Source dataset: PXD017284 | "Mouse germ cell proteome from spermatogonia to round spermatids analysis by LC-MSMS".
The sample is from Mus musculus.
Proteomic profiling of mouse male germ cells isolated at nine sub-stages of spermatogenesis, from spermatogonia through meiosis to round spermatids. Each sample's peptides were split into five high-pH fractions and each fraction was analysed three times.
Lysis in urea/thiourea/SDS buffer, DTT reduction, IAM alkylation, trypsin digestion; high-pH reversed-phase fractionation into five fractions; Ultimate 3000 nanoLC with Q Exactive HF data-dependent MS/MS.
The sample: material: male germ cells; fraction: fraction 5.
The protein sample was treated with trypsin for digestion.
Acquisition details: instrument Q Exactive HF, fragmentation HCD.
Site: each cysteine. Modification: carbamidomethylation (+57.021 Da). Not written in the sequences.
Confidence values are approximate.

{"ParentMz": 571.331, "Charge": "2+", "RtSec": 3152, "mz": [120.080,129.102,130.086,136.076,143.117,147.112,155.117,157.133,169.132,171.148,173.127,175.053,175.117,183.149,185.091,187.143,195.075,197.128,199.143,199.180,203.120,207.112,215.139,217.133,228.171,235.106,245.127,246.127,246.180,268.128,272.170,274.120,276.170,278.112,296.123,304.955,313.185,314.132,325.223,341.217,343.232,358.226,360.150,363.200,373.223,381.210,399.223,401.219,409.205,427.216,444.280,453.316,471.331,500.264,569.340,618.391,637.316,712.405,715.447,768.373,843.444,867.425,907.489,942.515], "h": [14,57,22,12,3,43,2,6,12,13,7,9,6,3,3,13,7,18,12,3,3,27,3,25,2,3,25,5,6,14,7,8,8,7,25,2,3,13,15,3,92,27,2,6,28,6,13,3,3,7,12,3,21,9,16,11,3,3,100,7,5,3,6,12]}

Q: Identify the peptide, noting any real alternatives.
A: (-17.03)-QTTLPFKPVK
Reliability: confident

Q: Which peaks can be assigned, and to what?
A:
120.080	imm(F)
129.102	y(1)-H2O+
130.086	y(1)-NH3+
147.112	y(1)+
169.132	int PV-CO
185.091	a(2)+
187.143	int TL-CO
195.075	b(2)-H2O+
197.128	int PV
215.139	int TL
217.133	int PF-CO
228.171	y(2)-H2O+
245.127	int PF
246.180	y(2)+
276.170	int FK
296.123	b(3)-H2O+
314.132	b(3)+
325.223	y(3)-H2O+
343.232	y(3)+
358.226	y(6)++
373.223	int PFK
399.223	a(4)+
409.205	b(4)-H2O+
427.216	b(4)+
453.316	y(4)-H2O+
471.331	y(4)+
569.340	int PFKPV
618.391	y(5)+
715.447	y(6)+

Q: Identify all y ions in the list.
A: y1, y2, y3, y4, y5 and y6.

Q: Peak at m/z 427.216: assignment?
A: m/z 427.216 is due to b(4)+, that is, the first 4 residues (QTTL), charge 1+.